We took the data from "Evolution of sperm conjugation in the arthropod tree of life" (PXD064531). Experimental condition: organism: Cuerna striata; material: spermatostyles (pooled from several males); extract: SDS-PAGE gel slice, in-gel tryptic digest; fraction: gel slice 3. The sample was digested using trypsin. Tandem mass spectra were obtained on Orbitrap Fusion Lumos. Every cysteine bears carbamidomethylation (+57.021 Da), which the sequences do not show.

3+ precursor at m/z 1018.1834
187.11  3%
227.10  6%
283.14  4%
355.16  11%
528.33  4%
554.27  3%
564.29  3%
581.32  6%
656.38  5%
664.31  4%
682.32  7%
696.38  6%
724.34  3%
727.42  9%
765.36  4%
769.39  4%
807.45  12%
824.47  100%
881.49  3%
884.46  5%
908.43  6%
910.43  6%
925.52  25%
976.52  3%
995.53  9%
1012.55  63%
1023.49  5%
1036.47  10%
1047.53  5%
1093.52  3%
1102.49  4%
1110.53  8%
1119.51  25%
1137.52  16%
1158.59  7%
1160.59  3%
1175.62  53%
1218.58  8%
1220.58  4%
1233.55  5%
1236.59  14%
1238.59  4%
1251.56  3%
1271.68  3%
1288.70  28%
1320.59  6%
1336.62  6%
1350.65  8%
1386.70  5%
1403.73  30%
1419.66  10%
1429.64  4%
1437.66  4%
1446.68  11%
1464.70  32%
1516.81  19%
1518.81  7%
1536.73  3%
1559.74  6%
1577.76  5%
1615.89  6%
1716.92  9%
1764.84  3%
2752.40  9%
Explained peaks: 528.33 is y4, 656.38 is y5, 727.42 is y6, 824.47 is y7, 925.52 is y8, 1012.55 is y9, 1175.62 is y10, 1288.70 is y11, 1403.73 is y12, 1516.81 is y13, 1615.89 is y14, 1716.92 is y15, 2752.40 is y24, 187.11 is b2, 1336.62 is b12, 1437.66 is b13, 1536.73 is b14, 1764.84 is b16, 807.45 is y7-17, 995.53 is y9-17, 1158.59 is y10-17, 1271.68 is y11-17, 1386.70 is y12-17, 1047.53 is y18-17^2, 283.14 is b3-18, 1419.66 is b13-18, 227.10 is int(PE), 355.16 is int(PEQ), 581.32 is int(PAQQR)
Rank 1: VSNPEQSLSHEQTVLDLYSTPAQQRPK (almost certain)
PTMs: none
Matched intensity: 65%
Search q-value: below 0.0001
Neutral mass: 3051.528 Da